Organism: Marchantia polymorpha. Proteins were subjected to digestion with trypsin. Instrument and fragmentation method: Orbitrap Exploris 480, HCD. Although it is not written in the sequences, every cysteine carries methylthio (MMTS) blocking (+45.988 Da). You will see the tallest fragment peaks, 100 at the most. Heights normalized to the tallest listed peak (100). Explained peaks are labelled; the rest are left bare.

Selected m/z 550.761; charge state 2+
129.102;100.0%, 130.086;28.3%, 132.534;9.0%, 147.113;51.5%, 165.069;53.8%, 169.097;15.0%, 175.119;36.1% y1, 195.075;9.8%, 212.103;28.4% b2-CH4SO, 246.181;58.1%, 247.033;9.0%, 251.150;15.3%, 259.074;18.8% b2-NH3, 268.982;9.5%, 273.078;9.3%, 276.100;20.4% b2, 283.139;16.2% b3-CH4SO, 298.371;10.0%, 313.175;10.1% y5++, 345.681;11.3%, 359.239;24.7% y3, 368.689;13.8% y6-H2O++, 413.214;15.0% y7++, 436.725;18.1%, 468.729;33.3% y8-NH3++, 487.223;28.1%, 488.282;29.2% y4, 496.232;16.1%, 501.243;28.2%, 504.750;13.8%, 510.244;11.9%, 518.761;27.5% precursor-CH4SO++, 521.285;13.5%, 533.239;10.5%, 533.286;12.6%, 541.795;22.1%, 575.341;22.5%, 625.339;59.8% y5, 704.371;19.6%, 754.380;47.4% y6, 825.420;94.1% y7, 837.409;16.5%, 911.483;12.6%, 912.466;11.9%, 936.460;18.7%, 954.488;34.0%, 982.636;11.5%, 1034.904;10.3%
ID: M[+15.9949]QAEHEALR
Confidence: 99%
Modifications: oxidation on M1
Chemical formula: C44H73N15O16S
Monoisotopic mass: 1099.5080 Da
Stretches of unproven order: M1-Q2, A7-L8